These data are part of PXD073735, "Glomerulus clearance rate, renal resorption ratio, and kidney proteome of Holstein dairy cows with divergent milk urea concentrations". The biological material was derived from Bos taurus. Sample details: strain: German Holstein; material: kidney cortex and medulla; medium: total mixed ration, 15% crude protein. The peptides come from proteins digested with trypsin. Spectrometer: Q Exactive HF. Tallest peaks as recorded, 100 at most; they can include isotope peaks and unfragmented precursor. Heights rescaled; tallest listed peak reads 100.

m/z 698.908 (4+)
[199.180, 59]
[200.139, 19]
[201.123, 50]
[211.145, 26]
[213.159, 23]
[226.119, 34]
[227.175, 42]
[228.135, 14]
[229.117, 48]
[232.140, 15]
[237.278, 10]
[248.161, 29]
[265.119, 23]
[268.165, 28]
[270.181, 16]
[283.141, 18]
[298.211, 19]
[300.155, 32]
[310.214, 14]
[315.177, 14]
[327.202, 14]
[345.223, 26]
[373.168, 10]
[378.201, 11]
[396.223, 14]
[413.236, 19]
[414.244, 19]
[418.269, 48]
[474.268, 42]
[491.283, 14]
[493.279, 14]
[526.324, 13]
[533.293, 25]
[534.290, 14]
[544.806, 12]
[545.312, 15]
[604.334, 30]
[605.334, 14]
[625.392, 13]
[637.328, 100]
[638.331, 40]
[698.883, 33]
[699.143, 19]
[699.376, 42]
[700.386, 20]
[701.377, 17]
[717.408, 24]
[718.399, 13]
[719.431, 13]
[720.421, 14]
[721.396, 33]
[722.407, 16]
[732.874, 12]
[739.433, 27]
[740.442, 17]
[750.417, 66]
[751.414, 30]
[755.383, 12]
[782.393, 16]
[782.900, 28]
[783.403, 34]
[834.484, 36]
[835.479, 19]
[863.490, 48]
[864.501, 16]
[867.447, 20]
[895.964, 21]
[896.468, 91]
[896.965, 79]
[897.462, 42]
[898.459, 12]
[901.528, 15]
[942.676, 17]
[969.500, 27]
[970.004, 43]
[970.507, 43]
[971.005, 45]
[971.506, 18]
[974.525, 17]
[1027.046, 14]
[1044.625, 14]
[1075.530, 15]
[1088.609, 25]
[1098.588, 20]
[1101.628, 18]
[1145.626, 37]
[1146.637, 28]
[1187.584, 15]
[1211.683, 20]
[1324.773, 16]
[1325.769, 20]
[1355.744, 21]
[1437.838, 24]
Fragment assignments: y2 +GR = 232.140, y3 +I = 345.223, y4 +E = 474.268, y5 +Y = 637.328, y6 +L = 750.417, y7 +L = 863.490, y9 +PQ = 1088.609, y9^2+ = 544.806, y10 +G = 1145.626, y12 +PI = 1355.744, b2 +LL = 227.175, b4 +TY = 491.283, b12 = 1324.773, b13 +I = 1437.838, b13^2+ = 719.431, b17^2+ = 901.528, y8-NH3 = 974.525, b3-H2O = 310.214, a2 = 199.180, internal LPG = 268.165, internal GPQ = 283.141, internal EIG = 300.155, internal LTY = 378.201, internal IGPQ = 396.223, internal PIGPQ = 493.279, y9^2+ 13C = 545.312, y5 13C = 638.331, y6 13C = 751.414, y7 13C = 864.501, y10 13C = 1146.637, b12 13C = 1325.769
Best candidate: LLTYLPGRPIAEIPIGPQLLYEIGR
P(correct): 99%
Could also be: nothing close
PTMs: none | Formula: C132H214N32O34 | Calculated mass: 2791.6000 Da | Share of listed intensity explained: 36% | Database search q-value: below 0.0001